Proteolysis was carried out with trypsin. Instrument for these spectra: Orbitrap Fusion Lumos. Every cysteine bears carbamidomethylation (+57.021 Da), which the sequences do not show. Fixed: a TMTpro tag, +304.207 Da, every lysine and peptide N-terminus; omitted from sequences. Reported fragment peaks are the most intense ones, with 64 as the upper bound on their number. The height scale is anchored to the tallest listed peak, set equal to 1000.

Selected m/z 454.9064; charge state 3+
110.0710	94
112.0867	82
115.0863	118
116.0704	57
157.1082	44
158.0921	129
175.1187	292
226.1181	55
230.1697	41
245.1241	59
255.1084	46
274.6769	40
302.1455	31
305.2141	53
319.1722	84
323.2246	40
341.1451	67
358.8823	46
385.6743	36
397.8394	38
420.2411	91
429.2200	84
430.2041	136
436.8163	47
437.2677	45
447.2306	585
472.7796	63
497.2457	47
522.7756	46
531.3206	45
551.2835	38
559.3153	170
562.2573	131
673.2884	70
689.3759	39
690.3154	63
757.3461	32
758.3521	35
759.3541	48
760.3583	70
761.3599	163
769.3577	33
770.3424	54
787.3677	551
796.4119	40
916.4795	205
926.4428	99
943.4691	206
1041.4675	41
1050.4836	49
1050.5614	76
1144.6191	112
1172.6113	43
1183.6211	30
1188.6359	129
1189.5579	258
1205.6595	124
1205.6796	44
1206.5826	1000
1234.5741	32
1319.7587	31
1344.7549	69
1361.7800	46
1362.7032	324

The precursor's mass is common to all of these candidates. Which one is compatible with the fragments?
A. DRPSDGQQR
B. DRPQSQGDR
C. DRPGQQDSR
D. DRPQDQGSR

D; DRPQDQGSR. Matched b and y fragment ions: 6 for A, 6 for B, 6 for C and 11 for D.

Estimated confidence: 99%
Ion assignments:
y1 175.12
y3 319.17
y4 447.23
y5 562.26
y6 690.32
y7 787.37
y8 943.47
b1 420.24
b5 916.48
b6^2+ 522.78
b7^2+ 551.28
y1-H2O 157.11
y1-NH3 158.09
y2-NH3 245.12
y3-NH3 302.15
y4-H2O 429.22
y4-NH3 430.20
y6-NH3 673.29
y7-H2O 769.36
y7-NH3 770.34
y7-NH3^2+ 385.67
y8-NH3 926.44
b2-NH3 559.32
precursor 1362.70
int(PQ) 226.12
int(PQD) 341.15
int(RPQD) 497.25
imm(R-NH3) 112.09
whole tag 305.21